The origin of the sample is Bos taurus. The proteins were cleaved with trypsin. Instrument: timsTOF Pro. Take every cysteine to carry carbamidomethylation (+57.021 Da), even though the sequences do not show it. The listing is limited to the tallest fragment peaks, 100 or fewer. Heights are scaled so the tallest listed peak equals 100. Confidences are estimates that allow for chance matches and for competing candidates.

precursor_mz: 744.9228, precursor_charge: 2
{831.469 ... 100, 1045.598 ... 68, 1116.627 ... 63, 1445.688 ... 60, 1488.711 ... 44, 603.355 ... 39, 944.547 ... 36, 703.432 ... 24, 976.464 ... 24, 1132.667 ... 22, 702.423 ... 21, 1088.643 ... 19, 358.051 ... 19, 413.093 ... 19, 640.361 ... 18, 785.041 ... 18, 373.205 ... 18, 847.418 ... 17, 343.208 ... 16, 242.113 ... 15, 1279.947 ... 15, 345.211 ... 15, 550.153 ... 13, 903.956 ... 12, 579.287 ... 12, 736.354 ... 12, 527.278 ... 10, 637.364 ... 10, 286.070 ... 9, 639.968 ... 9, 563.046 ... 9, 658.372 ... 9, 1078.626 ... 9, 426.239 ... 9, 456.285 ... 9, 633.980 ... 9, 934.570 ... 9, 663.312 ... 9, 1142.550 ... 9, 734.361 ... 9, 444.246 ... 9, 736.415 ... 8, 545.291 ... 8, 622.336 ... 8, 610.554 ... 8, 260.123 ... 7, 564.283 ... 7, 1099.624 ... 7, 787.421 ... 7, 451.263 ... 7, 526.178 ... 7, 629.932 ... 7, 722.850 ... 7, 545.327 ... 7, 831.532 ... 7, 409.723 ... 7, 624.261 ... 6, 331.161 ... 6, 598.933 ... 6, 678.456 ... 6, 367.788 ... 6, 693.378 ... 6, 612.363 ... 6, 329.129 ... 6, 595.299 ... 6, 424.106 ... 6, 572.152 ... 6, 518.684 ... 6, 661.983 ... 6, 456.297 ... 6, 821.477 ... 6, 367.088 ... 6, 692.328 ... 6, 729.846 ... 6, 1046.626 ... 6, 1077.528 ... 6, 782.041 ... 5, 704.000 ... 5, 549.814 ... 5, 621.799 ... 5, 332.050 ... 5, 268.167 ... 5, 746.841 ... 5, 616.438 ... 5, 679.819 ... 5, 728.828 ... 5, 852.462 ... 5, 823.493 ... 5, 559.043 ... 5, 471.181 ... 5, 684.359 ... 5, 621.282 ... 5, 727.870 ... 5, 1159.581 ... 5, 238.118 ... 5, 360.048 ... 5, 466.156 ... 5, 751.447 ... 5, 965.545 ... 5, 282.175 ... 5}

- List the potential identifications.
  1. TTGIATIEVFLPAR [very high, 99%]

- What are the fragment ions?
  831.469  y7+
1045.598  y9+
1116.627  y10+
603.355  y5+
944.547  y8+
702.423  y6+
640.361  b7-H2O+
373.205  b4+
343.208  y3+
242.113  b3-H2O+
345.211  a4+
527.278  b6-H2O+
658.372  b7+
426.239  b5-H2O+
444.246  b5+
736.415  parent-NH3++
545.291  b6+
260.123  b3+
1099.624  y10-NH3+
787.421  b8+
456.297  y4+
549.814  y10-H2O++

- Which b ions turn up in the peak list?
  b3, b4, b5, b6, b7 and b8.

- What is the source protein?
  Negative regulator of ubiquitin like proteins 1 (NUB1, A0ABI0NXB6), residues 79 to 92.

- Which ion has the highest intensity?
  The ion y7+ accounts for m/z 831.469: the last 7 residues (EVFLPAR), charge 1+.

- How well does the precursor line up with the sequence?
  The calculated m/z is 744.9247, so the error is -2.5 ppm.